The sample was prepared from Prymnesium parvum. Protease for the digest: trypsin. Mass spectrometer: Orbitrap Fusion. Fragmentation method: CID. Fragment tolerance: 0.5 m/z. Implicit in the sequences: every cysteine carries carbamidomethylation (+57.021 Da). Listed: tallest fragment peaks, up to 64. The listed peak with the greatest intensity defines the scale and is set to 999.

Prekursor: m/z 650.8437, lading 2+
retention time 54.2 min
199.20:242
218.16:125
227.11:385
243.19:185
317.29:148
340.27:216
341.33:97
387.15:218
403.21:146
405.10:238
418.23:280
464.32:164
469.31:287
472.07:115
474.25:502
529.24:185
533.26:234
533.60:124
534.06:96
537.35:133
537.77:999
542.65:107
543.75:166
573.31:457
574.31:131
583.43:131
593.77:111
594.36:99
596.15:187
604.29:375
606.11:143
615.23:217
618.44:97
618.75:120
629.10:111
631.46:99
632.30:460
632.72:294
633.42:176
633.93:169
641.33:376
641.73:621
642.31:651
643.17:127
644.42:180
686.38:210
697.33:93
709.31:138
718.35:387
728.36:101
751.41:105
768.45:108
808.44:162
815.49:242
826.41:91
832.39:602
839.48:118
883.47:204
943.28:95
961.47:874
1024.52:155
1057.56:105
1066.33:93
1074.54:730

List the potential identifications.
{"LLLENNADTAAR": 0.99}

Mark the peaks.
  199.20 a2
  227.11 b2
  317.29 y3
  340.27 b3
  418.23 y4
  469.31 b4
  533.26 y5
  537.77 y10²⁺
  583.43 b5
  594.36 y11²⁺
  604.29 y6
  642.31 p-H2O²⁺
  697.33 b6
  718.35 y7
  751.41 b7-NH3
  768.45 b7
  832.39 y8
  883.47 b8
  961.47 y9
  1074.54 y10

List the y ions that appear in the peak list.
y3, y4, y5, y6, y7, y8, y9, y10 and y11.

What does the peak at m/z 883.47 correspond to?
It is b8 at m/z 883.47: the first 8 residues (LLLENNAD), charge 1+.

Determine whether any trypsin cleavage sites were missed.
Zero missed sites.